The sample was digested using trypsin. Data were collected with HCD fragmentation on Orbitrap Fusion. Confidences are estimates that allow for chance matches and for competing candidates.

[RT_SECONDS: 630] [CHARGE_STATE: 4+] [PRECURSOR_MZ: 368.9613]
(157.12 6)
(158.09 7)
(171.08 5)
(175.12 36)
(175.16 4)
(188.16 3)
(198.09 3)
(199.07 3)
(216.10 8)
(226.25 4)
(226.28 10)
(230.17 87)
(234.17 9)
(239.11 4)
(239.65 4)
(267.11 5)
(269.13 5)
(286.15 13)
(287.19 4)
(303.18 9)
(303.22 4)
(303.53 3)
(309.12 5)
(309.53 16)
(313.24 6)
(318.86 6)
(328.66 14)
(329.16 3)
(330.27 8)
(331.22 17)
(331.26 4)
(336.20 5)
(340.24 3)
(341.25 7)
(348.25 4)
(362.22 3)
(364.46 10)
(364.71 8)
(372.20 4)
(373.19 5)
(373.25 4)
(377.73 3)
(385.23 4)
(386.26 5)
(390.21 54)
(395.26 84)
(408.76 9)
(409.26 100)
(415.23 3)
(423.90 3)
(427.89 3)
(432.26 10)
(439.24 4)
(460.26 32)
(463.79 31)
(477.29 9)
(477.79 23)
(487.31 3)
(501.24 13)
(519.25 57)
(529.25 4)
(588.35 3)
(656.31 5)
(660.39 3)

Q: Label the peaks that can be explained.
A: 175.12 [y1 +R] | 303.18 [y2 +Q] | 390.21 [y3 +S] | 519.25 [y4 +E] | 656.31 [y5 +H] | 328.66 [y5 2+] | 331.22 [b1 +(tmt)-T] | 460.26 [b2 +E] | 409.26 [b3 2+ +K(tmt)] | 477.79 [b4 2+ +H] | 318.86 [b4 3+] | 158.09 [y1-NH3] | 286.15 [y2-NH3] | 372.20 [y3-H2O] | 373.19 [y3-NH3] | 501.24 [y4-H2O] | 303.22 [a1] | 432.26 [a2] | 364.46 [prec-H2O 4+] | 198.09 [int. SQ-H2O] | 216.10 [int. SQ] | 239.11 [int. HE-CO] | 267.11 [int. HE] | 487.31 [int. EK(tmt)] | 230.17 [whole tag] | 364.71 [prec-H2O 4+ M+1]

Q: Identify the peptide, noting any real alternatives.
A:
1) (tmt)-TEK(tmt)HESQR	very strong, 99%

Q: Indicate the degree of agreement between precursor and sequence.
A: The error is +0.8 ppm relative to the theoretical m/z of 368.9610.

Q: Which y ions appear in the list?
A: y1, y2, y3, y4 and y5.